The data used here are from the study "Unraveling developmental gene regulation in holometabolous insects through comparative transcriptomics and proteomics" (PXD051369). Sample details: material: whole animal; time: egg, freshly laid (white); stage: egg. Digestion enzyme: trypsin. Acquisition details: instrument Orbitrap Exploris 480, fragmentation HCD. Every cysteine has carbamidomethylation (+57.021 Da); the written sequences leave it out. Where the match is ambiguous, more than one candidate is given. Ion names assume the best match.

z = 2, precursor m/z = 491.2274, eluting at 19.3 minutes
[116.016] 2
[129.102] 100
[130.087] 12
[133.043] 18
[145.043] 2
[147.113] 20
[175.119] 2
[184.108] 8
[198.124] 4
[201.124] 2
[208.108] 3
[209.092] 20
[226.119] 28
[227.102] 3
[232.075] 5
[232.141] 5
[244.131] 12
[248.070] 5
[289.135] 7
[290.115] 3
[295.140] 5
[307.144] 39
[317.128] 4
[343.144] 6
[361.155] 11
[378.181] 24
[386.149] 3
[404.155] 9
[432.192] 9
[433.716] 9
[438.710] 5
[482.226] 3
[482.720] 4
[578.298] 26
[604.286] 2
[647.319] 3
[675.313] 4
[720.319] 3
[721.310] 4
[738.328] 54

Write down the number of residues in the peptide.
Peptide length = 8 residues.

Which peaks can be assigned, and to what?
129.10 → y1-H2O
130.09 → y1-NH3
133.04 → immonium C(cam)
147.11 → y1
201.12 → internal SL
226.12 → b2-H2O
227.10 → b2-NH3
232.08 → internal AC
244.13 → b2
248.07 → internal CS
289.14 → y2-H2O
290.12 → y2-NH3
307.14 → y2
361.16 → y3-NH3
378.18 → y3
386.15 → b3-H2O
432.19 → internal CSLA
433.72 → y7(2+)
482.23 → precursor-H2O(2+)
482.72 → precursor-NH3(2+)
578.30 → y5
647.32 → a6
675.31 → b6
720.32 → y6-H2O
738.33 → y6

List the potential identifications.
DKCSLACK
Confidence: very strong, 99%

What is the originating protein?
Apolipophorins (A0A8R2AHC4), residues 24 to 31 (other genes whose proteins hold it: 2).